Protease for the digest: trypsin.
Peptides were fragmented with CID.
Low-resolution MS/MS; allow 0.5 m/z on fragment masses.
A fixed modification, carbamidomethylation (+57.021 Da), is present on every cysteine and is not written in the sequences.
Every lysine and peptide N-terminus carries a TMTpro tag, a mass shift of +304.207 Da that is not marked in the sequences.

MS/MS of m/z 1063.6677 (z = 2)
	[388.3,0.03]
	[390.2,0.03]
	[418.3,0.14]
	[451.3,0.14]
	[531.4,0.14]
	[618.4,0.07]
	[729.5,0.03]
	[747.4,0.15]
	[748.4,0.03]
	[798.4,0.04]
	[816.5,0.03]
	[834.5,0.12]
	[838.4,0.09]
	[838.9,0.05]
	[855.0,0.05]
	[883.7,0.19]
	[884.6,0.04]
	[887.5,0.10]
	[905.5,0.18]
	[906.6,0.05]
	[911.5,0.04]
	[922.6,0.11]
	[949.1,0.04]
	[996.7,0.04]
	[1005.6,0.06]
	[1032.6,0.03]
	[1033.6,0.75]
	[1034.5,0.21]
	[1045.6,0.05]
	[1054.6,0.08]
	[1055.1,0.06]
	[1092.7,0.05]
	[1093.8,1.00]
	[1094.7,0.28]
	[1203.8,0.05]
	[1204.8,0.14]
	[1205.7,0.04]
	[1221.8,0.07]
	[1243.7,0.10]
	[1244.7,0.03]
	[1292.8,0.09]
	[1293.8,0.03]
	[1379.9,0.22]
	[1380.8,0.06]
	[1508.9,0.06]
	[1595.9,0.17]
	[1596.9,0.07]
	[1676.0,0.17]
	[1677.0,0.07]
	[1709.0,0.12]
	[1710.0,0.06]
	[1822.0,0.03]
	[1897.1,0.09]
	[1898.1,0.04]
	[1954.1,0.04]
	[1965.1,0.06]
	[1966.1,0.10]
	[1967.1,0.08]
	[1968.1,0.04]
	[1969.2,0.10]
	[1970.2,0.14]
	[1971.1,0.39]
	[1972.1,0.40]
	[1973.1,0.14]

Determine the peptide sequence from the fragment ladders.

Precursor m/z = 1063.6677, charge = 2+, neutral mass = 2125.321 Da.

From a start of water plus a proton (19.018), the y ions read from the C-terminal end:
y1 451.3: +432.3 = K(+304.21)
y2 883.7: +432.4 = K(+304.21)
y3 996.7: +113.0 = L/I
y4 1093.8: +97.1 = P
y5 1221.8: +128.0 = Q
y6 1292.8: +71.0 = A
y7 1379.9: +87.1 = S
y8 1508.9: +129.0 = E
y9 1595.9: +87.0 = S
y10 1709.0: +113.1 = L/I
Going from the last y ion to the whole peptide (MH+): 417.3 = L/I with the terminal +304.21

Reading from the N-terminal end, the b series starts at a proton (1.007):
b1 418.3: +417.3 = L/I with the terminal +304.21
b2 531.4: +113.1 = L/I
b3 618.4: +87.0 = S
b4 747.4: +129.0 = E
b5 834.5: +87.1 = S
b6 905.5: +71.0 = A
b7 1033.6: +128.1 = Q
b9 1243.7: +210.1 = a gap (could be L/I + P, in either order)
b10 1676.0: +432.3 = K(+304.21)
From: last b ion; to: whole peptide (MH+ - H2O); difference: 432.3 = K(+304.21)

The peptide in the match is LLSESAQPLKK, at 2125.329 Da by calculation. The masses do not tell L from I, so that choice is not read from the ladders.

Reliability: 99%
Assignments: a1 at 390.2, b1 at 418.3, y1 at 451.3, b2 at 531.4, b3 at 618.4, b4-H2O at 729.5, b4 at 747.4, b4 isotope at 748.4, y9++ at 798.4, b5-H2O at 816.5, b5 at 834.5, b10++ at 838.4, y10++ at 855.0, y2 at 883.7, y2 isotope at 884.6, b6-H2O at 887.5, b6 at 905.5, b6 isotope at 906.6, y3 at 996.7, a7 at 1005.6, b7 at 1033.6, b7 isotope at 1034.5, p-H2O++ at 1054.6, y4 at 1093.8, y4 isotope at 1094.7, y5-H2O at 1203.8, y5-NH3 at 1204.8, y5-NH3 isotope at 1205.7, y5 at 1221.8, b9 at 1243.7, b9 isotope at 1244.7, y6 at 1292.8, y6 isotope at 1293.8, y7 at 1379.9, y7 isotope at 1380.8, y8 at 1508.9, y9 at 1595.9, y9 isotope at 1596.9, b10 at 1676.0, b10 isotope at 1677.0, y10 at 1709.0, y10 isotope at 1710.0